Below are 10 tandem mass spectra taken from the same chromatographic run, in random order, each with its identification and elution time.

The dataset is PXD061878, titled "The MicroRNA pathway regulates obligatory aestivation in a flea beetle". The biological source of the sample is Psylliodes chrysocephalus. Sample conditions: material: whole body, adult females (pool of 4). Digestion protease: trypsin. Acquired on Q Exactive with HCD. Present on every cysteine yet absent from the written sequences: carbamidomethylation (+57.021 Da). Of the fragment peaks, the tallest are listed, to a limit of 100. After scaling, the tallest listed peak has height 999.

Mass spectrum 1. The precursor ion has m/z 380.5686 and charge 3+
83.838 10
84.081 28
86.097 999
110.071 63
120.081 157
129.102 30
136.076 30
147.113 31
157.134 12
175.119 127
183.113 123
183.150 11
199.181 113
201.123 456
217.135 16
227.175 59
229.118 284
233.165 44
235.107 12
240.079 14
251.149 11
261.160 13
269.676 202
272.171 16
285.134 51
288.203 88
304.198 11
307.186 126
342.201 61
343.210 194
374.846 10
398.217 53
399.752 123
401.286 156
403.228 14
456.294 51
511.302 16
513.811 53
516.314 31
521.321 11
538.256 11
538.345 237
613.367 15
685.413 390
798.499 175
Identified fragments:
- 86.097: immonium L/I
- 110.071: immonium H
- 120.081: immonium F
- 175.119: y1
- 199.181: int(II-CO)
- 201.123: a2
- 227.175: int(II)
- 229.118: b2
- 251.149: int(HL)
- 261.160: y4-NH3²⁺
- 269.676: y4²⁺
- 285.134: int(FH)
- 288.203: y2
- 342.201: b3
- 343.210: y5²⁺
- 398.217: int(IFH)
- 399.752: y6²⁺
- 401.286: y3
- 456.294: y7²⁺
- 511.302: int(IIFH)
- 513.811: y8²⁺
- 521.321: y4-NH3
- 538.345: y4
- 685.413: y5
- 798.499: y6
Best candidate: LDIIFHLIR (99%)
Elution time: 59.9 minutes

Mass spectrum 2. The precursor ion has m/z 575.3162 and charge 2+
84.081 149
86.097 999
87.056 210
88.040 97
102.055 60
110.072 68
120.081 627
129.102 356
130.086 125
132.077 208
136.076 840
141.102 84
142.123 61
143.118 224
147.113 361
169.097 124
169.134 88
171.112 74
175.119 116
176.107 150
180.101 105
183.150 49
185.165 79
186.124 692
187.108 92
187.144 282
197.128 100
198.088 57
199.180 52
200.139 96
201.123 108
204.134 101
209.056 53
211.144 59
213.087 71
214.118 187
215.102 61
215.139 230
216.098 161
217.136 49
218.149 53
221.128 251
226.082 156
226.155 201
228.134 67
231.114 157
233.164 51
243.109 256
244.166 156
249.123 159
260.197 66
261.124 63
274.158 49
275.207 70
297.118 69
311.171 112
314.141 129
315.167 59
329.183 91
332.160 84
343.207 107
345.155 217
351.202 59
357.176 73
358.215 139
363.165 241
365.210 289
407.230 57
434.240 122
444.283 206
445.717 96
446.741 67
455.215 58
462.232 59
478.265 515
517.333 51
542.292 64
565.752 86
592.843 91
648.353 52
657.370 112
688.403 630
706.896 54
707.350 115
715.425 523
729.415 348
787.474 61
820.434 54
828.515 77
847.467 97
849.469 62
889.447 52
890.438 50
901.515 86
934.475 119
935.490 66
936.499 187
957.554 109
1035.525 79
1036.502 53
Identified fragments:
- 84.081: immonium K-NH3
- 86.097: immonium L/I
- 87.056: immonium N
- 120.081: immonium F
- 129.102: y1-H2O
- 130.086: y1-NH3
- 136.076: immonium Y
- 147.113: y1
- 200.139: y2-H2O
- 201.123: y2-NH3
- 218.149: y2
- 221.128: a2
- 231.114: b2-H2O
- 249.123: b2
- 311.171: int(NVP)
- 315.167: int(TNV)
- 332.160: int(PYA)
- 345.155: b3-H2O
- 363.165: b3
- 434.240: a4
- 462.232: b4
- 478.265: y4
- 688.403: y6
- 787.474: y7
- 901.515: y8
Best candidate: FTNVPLPYAK (99%)
Elution time: 40.4 minutes

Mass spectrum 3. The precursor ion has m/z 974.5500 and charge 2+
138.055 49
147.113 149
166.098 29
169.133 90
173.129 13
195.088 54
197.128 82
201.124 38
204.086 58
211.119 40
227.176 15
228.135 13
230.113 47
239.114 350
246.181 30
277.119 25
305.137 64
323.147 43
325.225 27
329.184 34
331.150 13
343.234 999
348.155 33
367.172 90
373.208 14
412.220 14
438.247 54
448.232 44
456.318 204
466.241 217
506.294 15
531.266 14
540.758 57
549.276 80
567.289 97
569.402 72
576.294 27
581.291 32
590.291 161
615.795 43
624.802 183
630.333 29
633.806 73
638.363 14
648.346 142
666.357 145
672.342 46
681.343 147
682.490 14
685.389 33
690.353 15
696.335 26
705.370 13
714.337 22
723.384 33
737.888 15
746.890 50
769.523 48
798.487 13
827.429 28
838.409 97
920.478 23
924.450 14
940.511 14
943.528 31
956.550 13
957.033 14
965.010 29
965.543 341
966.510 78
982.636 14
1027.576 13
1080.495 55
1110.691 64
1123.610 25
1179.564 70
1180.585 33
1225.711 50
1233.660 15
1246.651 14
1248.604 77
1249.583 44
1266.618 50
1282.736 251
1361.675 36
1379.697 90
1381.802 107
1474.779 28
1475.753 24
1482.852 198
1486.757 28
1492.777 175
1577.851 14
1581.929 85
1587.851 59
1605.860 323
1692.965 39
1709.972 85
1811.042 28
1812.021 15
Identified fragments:
- 147.113: y1
- 169.133: int(PV-CO)
- 173.129: int(VT-CO)
- 197.128: int(PV)
- 201.124: int(VT)
- 211.119: a2
- 227.176: int(II)
- 228.135: int(QV)
- 230.113: int(TQ)
- 239.114: b2
- 246.181: y2
- 325.225: y3-H2O
- 329.184: int(TQV)
- 343.234: y3
- 367.172: b3
- 438.247: a4
- 448.232: b4-H2O
- 456.318: y4
- 466.241: b4
- 540.758: b10²⁺
- 549.276: b5-H2O
- 567.289: b5
- 569.402: y5
- 581.291: b11-H2O²⁺
- 590.291: b11²⁺
- 624.802: b12-H2O²⁺
- 633.806: b12²⁺
- 638.363: a6
- 648.346: b6-H2O
- 666.357: b6
- 681.343: b13-H2O²⁺
- 682.490: y6
- 690.353: b13²⁺
- 705.370: b7-H2O
- 723.384: b7
- 737.888: b14-H2O²⁺
- 746.890: b14²⁺
- 769.523: y7
- 838.409: b8
- 965.543: parent-H2O²⁺
- 982.636: y9
- 1080.495: b10
- 1110.691: y10
- 1179.564: b11
- 1225.711: y11
- 1248.604: b12-H2O
- 1249.583: b12-NH3
- 1266.618: b12
- 1282.736: y12
- 1361.675: b13-H2O
- 1379.697: b13
- 1381.802: y13
- 1474.779: b14-H2O
- 1475.753: b14-NH3
- 1482.852: y14
- 1492.777: b14
- 1581.929: y15
- 1587.851: b15-H2O
- 1605.860: b15
- 1692.965: y16-NH3
- 1709.972: y16
- 1811.042: y17
Best candidate: HTQVTVGDQNVSIIIPVK (99%)
Elution time: 47.9 minutes

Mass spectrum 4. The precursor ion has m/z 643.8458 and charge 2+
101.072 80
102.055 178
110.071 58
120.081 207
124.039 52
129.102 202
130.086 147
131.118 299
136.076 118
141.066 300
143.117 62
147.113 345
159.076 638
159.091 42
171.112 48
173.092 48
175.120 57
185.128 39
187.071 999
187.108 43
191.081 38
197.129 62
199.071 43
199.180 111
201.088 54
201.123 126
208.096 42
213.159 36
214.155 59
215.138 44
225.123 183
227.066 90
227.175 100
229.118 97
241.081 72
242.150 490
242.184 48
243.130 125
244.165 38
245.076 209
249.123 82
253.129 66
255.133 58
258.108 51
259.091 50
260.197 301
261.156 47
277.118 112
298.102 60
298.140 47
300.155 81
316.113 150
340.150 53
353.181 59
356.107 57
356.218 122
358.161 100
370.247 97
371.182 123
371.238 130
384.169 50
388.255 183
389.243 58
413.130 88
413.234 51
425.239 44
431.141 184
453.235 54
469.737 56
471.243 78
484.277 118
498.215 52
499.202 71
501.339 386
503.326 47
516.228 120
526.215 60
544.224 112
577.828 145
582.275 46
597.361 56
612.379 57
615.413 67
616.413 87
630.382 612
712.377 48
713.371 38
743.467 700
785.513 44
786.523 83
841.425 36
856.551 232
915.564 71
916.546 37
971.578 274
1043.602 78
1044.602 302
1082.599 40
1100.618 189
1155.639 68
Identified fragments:
- 101.072: immonium Q
- 102.055: immonium E
- 129.102: y1-H2O
- 130.086: y1-NH3
- 147.113: y1
- 159.076: a2
- 187.071: b2
- 199.180: int(LL-CO)
- 201.123: int(DL-CO)
- 214.155: int(LQ-CO)
- 227.066: int(ED-H2O)
- 227.175: int(LL)
- 229.118: int(DL)
- 241.081: int(EE-H2O)
- 242.150: int(LQ)
- 242.184: y2-H2O
- 245.076: int(ED)
- 259.091: int(EE)
- 260.197: y2
- 298.102: b3-H2O
- 316.113: b3
- 340.150: int(EDL-H2O)
- 356.218: int(LLE)
- 358.161: int(EDL)
- 370.247: y3-H2O
- 388.255: y3
- 413.130: b4-H2O
- 431.141: b4
- 471.243: int(EDLL)
- 484.277: int(LELQ)
- 501.339: y4
- 516.228: a5
- 526.215: b5-H2O
- 544.224: b5
- 630.382: y5
- 743.467: y6
- 856.551: y7
- 971.578: y8
- 1082.599: y9-H2O
- 1100.618: y9
Best candidate: GEEDLLELQIK (99%)
Elution time: 55.8 minutes

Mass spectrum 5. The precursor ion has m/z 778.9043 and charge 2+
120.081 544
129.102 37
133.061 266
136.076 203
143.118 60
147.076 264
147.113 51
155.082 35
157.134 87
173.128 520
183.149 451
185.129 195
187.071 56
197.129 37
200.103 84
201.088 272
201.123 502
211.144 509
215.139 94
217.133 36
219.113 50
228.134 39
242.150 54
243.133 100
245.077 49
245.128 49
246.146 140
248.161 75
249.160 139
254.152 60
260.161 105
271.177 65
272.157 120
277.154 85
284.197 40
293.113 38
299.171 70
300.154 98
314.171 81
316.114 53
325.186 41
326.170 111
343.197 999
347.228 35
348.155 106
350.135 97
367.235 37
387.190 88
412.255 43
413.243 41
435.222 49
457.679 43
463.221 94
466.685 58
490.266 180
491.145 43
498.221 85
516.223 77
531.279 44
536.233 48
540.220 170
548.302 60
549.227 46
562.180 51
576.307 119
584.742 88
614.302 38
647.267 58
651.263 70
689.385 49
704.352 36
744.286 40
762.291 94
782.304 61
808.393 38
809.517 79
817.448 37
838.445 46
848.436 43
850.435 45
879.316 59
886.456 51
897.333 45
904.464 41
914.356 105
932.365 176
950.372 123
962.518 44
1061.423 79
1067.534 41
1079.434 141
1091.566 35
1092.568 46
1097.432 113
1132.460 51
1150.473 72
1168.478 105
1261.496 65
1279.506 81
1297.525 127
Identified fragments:
- 120.081: immonium F
- 133.061: y1
- 136.076: immonium Y
- 228.134: y2-H2O
- 246.146: y2
- 249.160: a2
- 277.154: b2
- 284.197: int(GLL)
- 300.154: int(EGL)
- 325.186: y3-H2O
- 326.170: y3-NH3
- 343.197: y3
- 350.135: int(YEG)
- 412.255: int(GLLQ)
- 413.243: int(EGLL)
- 435.222: a4
- 463.221: b4
- 490.266: y4
- 576.307: b5
- 689.385: b6
- 817.448: b7
- 886.456: b8-H2O
- 904.464: b8
- 1067.534: b9
Best candidate: IYEGLLQSYFPLN (99%)
Elution time: 86.4 minutes

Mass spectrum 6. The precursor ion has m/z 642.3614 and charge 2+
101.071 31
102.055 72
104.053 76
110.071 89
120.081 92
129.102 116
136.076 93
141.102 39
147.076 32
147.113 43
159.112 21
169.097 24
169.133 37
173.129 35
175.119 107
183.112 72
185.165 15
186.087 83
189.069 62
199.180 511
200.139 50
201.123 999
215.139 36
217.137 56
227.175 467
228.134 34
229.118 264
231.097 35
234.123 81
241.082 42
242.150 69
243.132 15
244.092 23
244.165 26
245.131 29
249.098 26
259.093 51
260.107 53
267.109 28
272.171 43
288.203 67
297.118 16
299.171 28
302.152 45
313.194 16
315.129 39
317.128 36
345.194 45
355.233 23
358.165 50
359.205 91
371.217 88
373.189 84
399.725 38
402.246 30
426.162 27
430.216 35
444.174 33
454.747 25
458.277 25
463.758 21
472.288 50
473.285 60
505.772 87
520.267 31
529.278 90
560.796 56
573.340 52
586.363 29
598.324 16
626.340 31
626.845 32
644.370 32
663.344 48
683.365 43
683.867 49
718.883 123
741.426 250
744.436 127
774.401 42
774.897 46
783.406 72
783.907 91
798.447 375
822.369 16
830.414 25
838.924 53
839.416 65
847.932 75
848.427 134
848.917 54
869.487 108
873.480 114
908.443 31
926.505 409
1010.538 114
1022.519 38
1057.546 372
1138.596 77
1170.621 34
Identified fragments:
- 104.053: immonium M
- 175.119: y1
- 186.087: int(GAG)
- 199.180: a2
- 227.175: b2
- 260.107: int(MGA)
- 272.171: y2
- 302.152: int(LMG)
- 317.128: int(MGAG)
- 359.205: y3
- 371.217: y7²⁺
- 373.189: int(LMGA)
- 399.725: y8²⁺
- 454.747: y10-H2O²⁺
- 463.758: y10²⁺
- 472.288: y4
- 520.267: y11-H2O²⁺
- 529.278: y11²⁺
- 573.340: y5
- 644.370: y6
- 741.426: y7
- 798.447: y8
- 869.487: y9
- 926.505: y10
- 1057.546: y11
- 1170.621: y12
Best candidate: ILMGAGPATISPR (99%)
Looks chimeric with: DLEEANIQHEGTLANLR, 3+, precursor 641.66. Ions: b2 229.118, y2 288.203, y3 402.246, y4 473.285, y7 744.436, y8 873.480, y9 1010.538, y10 1138.596
Elution time: 39.3 minutes

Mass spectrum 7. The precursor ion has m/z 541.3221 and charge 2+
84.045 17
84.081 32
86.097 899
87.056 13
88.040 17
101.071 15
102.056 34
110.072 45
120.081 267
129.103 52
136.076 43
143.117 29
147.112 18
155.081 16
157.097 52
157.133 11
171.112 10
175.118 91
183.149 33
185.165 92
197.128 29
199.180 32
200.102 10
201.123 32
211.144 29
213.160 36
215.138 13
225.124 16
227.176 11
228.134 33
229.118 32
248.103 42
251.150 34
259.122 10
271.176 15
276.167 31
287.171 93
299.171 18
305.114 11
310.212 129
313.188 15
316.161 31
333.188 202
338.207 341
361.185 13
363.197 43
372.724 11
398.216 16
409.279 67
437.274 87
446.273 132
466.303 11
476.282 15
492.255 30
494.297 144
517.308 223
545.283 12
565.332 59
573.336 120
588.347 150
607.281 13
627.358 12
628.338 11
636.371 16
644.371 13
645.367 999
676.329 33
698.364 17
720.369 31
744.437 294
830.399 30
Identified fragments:
- 84.045: a1
- 86.097: immonium L/I
- 101.071: immonium Q
- 129.103: int(VG-CO)
- 143.117: int(LG-CO)
- 157.097: int(VG)
- 171.112: int(LG)
- 175.118: y1
- 185.165: int(IV-CO)
- 197.128: a2
- 199.180: int(LI-CO)
- 200.102: int(GAA)
- 213.160: int(IV)
- 225.124: b2
- 227.176: int(LI)
- 228.134: int(VGA)
- 276.167: y2
- 299.171: int(VGAA)
- 310.212: a3
- 313.188: int(GAAL)
- 316.161: y3-NH3
- 333.188: y3
- 338.207: b3
- 372.724: y8²⁺
- 409.279: a4
- 437.274: b4
- 446.273: y4
- 466.303: a5
- 476.282: b5-H2O
- 494.297: b5
- 517.308: y5
- 565.332: b6
- 588.347: y6
- 627.358: y7-H2O
- 628.338: y7-NH3
- 636.371: b7
- 645.367: y7
- 744.437: y8
Best candidate: [-17.0265]-QLIVGAALGTR (99%)
Elution time: 71.0 minutes

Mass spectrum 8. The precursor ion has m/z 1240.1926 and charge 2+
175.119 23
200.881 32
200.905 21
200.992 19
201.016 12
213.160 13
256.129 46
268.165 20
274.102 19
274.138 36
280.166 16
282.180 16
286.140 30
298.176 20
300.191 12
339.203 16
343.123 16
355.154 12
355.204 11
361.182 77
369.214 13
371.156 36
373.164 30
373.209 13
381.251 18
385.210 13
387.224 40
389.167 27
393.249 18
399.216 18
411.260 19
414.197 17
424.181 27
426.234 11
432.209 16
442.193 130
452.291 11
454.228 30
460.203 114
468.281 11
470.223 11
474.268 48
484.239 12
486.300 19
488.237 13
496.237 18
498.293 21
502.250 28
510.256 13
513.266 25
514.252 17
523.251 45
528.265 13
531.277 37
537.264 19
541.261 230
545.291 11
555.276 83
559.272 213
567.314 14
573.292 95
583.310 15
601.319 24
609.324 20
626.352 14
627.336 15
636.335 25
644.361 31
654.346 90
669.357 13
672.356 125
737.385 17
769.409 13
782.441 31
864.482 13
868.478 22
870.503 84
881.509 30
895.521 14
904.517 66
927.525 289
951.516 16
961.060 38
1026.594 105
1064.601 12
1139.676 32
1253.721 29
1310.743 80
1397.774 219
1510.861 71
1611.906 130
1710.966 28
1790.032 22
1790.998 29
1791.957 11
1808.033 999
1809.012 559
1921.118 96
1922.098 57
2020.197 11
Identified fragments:
- 175.119: y1
- 213.160: int(VI)
- 256.129: int(SSV-H2O)
- 274.102: int(ADS)
- 274.138: int(SSV)
- 280.166: int(PVT-H2O)
- 282.180: int(SVI-H2O)
- 286.140: b3
- 298.176: int(PVT)
- 300.191: int(SVI)
- 361.182: y3
- 387.224: int(SSVI)
- 389.167: int(DSSV)
- 411.260: int(IPVT)
- 432.209: a5
- 442.193: b5-H2O
- 460.203: b5
- 474.268: y4
- 498.293: int(PVTIS)
- 531.277: a6
- 541.261: b6-H2O
- 559.272: b6
- 644.361: a7
- 654.346: b7-H2O
- 672.356: b7
- 769.409: b8
- 868.478: b9
- 870.503: y8
- 904.517: y18²⁺
- 927.525: y9
- 951.516: b10-H2O
- 961.060: y19²⁺
- 1026.594: y10
- 1064.601: b11-H2O
- 1139.676: y11
- 1253.721: y12
- 1310.743: y13
- 1397.774: y14
- 1510.861: y15
- 1611.906: y16
- 1710.966: y17
- 1790.032: y18-H2O
- 1790.998: y18-NH3
- 1808.033: y18
- 1921.118: y19
- 2020.197: y20
Best candidate: VADSSVIPVTISGNLVGPSIVIGER (99%)
Elution time: 79.2 minutes

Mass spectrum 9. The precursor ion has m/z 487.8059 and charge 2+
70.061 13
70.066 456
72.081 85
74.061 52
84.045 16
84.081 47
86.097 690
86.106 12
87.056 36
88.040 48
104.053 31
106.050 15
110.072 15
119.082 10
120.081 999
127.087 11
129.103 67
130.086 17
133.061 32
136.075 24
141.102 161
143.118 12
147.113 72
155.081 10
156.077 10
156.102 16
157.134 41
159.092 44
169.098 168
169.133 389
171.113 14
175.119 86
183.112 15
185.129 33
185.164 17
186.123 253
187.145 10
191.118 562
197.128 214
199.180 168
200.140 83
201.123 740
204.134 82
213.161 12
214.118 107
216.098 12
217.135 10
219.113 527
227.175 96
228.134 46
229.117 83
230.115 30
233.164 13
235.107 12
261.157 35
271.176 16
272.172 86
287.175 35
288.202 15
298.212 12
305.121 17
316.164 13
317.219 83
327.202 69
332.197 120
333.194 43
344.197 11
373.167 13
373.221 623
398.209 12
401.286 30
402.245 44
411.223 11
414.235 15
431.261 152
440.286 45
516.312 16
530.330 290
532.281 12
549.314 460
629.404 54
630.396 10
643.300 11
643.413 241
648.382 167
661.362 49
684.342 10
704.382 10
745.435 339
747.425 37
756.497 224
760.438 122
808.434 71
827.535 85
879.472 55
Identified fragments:
- 72.081: immonium V
- 84.081: immonium K-NH3
- 86.097: immonium L/I
- 87.056: immonium N
- 120.081: immonium F
- 129.103: y1-H2O
- 130.086: y1-NH3
- 143.118: int(LG-CO)
- 147.113: y1
- 157.134: int(AL-CO)
- 171.113: int(LG)
- 185.129: int(AL)
- 185.164: int(LV-CO)
- 186.123: y2-H2O
- 191.118: a2
- 199.180: int(LL-CO)
- 200.140: int(NL-CO)
- 204.134: y2
- 213.161: int(LV)
- 214.118: int(VN)
- 219.113: b2
- 227.175: int(LL)
- 228.134: int(NL)
- 298.212: int(ALL)
- 317.219: y3
- 327.202: int(LVN)
- 332.197: b3
- 414.235: y4-NH3
- 431.261: y4
- 440.286: int(LLVN)
- 530.330: y5
- 643.413: y6
- 756.497: y7
- 827.535: y8
Best candidate: FALLVNLGK (99%)
Elution time: 57.1 minutes

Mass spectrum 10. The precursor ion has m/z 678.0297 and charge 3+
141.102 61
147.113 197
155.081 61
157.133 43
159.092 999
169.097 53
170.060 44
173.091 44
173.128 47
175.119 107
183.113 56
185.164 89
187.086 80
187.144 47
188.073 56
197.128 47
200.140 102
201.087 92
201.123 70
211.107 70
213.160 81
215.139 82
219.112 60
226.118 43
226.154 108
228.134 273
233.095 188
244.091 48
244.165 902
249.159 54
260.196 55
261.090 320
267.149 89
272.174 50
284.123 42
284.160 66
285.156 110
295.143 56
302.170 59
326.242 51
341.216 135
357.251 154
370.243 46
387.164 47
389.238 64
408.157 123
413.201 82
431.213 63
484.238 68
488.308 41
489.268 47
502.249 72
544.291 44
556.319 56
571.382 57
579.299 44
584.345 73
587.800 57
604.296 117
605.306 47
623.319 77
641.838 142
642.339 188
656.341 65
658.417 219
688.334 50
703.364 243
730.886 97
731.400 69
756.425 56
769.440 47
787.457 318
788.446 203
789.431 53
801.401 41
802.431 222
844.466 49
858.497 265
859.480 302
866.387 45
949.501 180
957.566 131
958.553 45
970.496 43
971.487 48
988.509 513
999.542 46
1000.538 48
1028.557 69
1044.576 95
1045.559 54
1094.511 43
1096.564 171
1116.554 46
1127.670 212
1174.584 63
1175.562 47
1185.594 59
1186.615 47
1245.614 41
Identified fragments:
- 147.113: y1
- 159.092: immonium W
- 173.091: int(AE-CO)
- 185.164: int(LV-CO)
- 187.144: int(TI-CO)
- 197.128: int(TI-H2O)
- 201.087: int(AE)
- 213.160: int(LV)
- 215.139: int(TI)
- 226.154: y2-H2O
- 244.091: int(DQ)
- 244.165: y2
- 284.160: b5-NH3²⁺
- 302.170: int(STI)
- 357.251: y3
- 387.164: int(AEW)
- 431.213: int(ESTI)
- 571.382: y5
- 584.345: b5
- 587.800: b10²⁺
- 623.319: b11²⁺
- 642.339: y12-H2O²⁺
- 658.417: y6
- 731.400: b6
- 769.440: y7-H2O
- 787.457: y7
- 858.497: y8
- 859.480: b8
- 970.496: b9-H2O
- 971.487: b9-NH3
- 988.509: b9
- 1044.576: y9
- 1174.584: b10
- 1245.614: b11
Best candidate: KLVDQFGAEWAESTIIPK (99%)
Elution time: 61.8 minutes